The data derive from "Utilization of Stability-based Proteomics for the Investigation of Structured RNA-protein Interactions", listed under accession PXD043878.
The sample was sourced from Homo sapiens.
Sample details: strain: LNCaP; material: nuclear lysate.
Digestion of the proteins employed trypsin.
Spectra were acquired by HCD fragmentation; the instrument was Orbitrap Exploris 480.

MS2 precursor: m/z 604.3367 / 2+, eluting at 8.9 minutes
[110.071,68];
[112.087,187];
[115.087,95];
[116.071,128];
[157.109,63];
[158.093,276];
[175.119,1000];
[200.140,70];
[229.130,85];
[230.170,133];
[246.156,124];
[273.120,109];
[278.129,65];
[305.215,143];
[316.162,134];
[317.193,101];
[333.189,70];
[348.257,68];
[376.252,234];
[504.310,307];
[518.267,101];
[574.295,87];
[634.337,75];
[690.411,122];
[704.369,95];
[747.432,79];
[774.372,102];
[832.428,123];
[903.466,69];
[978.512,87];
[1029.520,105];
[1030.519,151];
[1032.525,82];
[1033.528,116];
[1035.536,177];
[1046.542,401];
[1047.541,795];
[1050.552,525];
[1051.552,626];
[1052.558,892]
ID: (+304.21)-AQVSGQSAR
Match confidence: 0.99
PTMs: a TMTpro tag on the N-terminus | Formula: C43[13C]7H87N15[15N]2O17 | Error: -4.4 ppm | Backbone bonds with an ion: 7 of 8 | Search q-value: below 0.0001
Ion assignments: 112.087 -> immonium R-NH3 | 157.109 -> y1-H2O | 158.093 -> y1-NH3 | 175.119 -> y1 | 229.130 -> y2-NH3 | 246.156 -> y2 | 273.120 -> SGQ internal | 305.215 -> whole tag | 316.162 -> y3-NH3 | 333.189 -> y3 | 348.257 -> a1 | 376.252 -> b1 | 504.310 -> b2 | 518.267 -> y5 | 690.411 -> b4 | 704.369 -> y7 | 747.432 -> b5 | 832.428 -> y8